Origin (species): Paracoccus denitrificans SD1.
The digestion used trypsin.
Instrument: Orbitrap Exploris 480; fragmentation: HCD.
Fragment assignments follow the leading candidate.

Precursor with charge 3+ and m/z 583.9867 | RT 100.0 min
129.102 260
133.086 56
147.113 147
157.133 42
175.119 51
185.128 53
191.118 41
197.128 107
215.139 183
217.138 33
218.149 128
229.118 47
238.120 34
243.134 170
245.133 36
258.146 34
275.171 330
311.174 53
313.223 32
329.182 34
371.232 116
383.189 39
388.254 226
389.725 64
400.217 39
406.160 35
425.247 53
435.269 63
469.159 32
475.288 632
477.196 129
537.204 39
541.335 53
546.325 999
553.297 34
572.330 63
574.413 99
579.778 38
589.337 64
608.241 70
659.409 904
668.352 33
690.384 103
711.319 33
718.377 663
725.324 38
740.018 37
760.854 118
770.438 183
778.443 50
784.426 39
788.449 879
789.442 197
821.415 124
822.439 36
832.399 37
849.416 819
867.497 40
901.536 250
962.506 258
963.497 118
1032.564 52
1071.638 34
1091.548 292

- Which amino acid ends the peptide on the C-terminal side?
  K (lysine).

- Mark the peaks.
  147.113 [y1 +K], 218.149 [y2 +A], 275.171 [y3 +G], 388.254 [y4 +L], 475.288 [y5 +S], 546.325 [y6 +A], 659.409 [y7 +L], 788.449 [y8 +E], 901.536 [y9 +L], 313.223 [b3 +KIA], 589.337 [b5 +FE], 718.377 [b6 +E], 849.416 [b7 +M], 962.506 [b8 +L], 1091.548 [b9 +E], 129.102 [y1-H2O], 258.146 [y3-NH3], 371.232 [y4-NH3], 770.438 [y8-H2O], 832.399 [b7-NH3], 690.384 [a6], 157.133 [int(IA-CO)], 185.128 [int(IA)], 215.139 [int(LE-CO)], 217.138 [int(ML-CO)], 243.134 [int(LE)], 245.133 [int(ML)], 329.182 [int(ASLG)], 406.160 [int(FEE)], 477.196 [int(AFEE)], 537.204 [int(FEEM)]

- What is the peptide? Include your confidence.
  1. KIAFEEMLELASLGAK (prob. 0.99)

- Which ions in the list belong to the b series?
  b3, b5, b6, b7, b8 and b9.

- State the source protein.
  Aspartokinase (Pden_0862, A1B0C9), residues 195 to 210.

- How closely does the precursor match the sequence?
  The calculated m/z is 583.9867, so the error is 0.0 ppm.